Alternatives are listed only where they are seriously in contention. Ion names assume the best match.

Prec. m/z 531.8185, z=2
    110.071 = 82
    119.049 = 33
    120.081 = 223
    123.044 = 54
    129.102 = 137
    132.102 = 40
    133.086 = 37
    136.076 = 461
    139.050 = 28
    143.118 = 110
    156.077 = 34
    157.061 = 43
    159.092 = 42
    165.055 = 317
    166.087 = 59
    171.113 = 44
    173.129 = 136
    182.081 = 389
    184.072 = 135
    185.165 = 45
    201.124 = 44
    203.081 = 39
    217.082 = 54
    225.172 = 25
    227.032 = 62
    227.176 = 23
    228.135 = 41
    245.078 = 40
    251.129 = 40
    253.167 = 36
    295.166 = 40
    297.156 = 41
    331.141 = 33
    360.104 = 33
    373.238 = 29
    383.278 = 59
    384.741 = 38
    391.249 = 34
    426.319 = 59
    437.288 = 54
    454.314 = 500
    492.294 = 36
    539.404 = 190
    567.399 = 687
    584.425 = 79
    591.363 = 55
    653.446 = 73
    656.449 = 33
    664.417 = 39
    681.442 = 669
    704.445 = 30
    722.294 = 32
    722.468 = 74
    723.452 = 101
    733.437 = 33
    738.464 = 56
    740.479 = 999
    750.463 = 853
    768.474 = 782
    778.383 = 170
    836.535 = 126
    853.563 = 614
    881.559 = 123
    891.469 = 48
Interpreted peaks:
  740.48 a7
  750.46 b7-H2O
  768.47 b7
  567.40 b5
  681.44 b6
  853.56 a8
  454.31 b4
  136.08 Y immonium
  182.08 y1
  539.40 a5
  173.13 internal SL-CO
  881.56 b8
  653.45 a6
  383.28 b3
  426.32 a4
  437.29 b4-NH3
  201.12 internal SL
  228.14 internal LN
  295.17 y2
  664.42 b6-NH3
  384.74 b7^2
  253.17 b2-NH3
  227.18 internal LL
Candidate peptides:
  RLLALNSLY (99%)
Molecular formula: C49H83N13O13
Monoisotopic mass: 1061.6233 Da
Precursor mass error: -0.8 ppm
Share of listed intensity explained: 71%
Bond coverage: 6 of 8
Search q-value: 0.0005
From protein: DNA-dependent protein kinase catalytic subunit (PRKDC, P78527)
Taxon: Homo sapiens
Observed mass: 1061.622 Da
Residues whose order the peaks leave open: R1-L3

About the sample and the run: The analysed material came from Homo sapiens. Sample details: material: lung tumor tissue; clinical group: non-small cell lung carcinoma; extract: MHC class I immunoprecipitation (W6/32), eluted peptides. These are peptides measured without any protease digest. Measurements were performed with orbitrap as the instrument.